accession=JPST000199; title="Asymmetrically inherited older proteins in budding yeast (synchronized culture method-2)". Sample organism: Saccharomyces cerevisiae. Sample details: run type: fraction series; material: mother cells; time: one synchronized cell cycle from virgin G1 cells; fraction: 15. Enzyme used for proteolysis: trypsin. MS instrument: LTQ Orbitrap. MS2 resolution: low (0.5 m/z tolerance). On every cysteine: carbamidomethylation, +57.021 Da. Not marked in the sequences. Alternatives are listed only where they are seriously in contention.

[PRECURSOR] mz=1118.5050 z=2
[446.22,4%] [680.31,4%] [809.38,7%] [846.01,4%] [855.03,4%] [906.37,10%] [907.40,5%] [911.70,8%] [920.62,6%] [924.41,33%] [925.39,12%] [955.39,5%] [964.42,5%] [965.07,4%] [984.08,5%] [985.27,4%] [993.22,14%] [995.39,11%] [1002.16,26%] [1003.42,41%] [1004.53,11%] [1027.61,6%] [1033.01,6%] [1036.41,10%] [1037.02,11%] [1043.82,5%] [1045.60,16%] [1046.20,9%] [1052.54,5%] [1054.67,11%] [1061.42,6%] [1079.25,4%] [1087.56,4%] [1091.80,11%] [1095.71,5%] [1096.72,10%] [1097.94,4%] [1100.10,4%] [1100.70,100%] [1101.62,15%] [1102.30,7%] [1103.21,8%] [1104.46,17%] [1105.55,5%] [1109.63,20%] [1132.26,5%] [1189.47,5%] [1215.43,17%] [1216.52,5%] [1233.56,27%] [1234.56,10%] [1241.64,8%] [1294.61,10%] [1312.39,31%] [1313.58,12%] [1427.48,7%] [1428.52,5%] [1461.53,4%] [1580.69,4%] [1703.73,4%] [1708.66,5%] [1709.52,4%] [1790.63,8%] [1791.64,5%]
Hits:
#1 GGGHHSFEDAHTPMLQMYSK[Label:13C(6)], very high
Modified residues: a heavy SILAC label on K20
Matched intensity: 51%
Bonds covered: 12 of 19
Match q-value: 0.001
Peak annotations: 1003.42 is y8; 924.41 is b9; 1312.39 is y11; 1233.56 is b12; 1109.63 is prec-H2O(2+); 1104.46 is y9; 1215.43 is b12-H2O; 1313.58 is y11 iso1; 925.39 is b9 iso1; 1004.53 is y8 iso1; 995.39 is b10; 1234.56 is b12 iso1; 1294.61 is y11-H2O; 906.37 is y7 or b9-H2O; 1790.63 is y15; 1241.64 is y10; 809.38 is b8; 1427.48 is y12; 1033.01 is y17(2+); 1061.42 is y18(2+); 1105.55 is y9 iso1; 964.42 is y16(2+); 1791.64 is y15 iso1; 1132.26 is b11; 1216.52 is b12-H2O iso1; 1428.52 is y12 iso1; 1703.73 is y14; 1087.56 is y9-NH3; 446.22 is b5; 1461.53 is b14; 680.31 is b7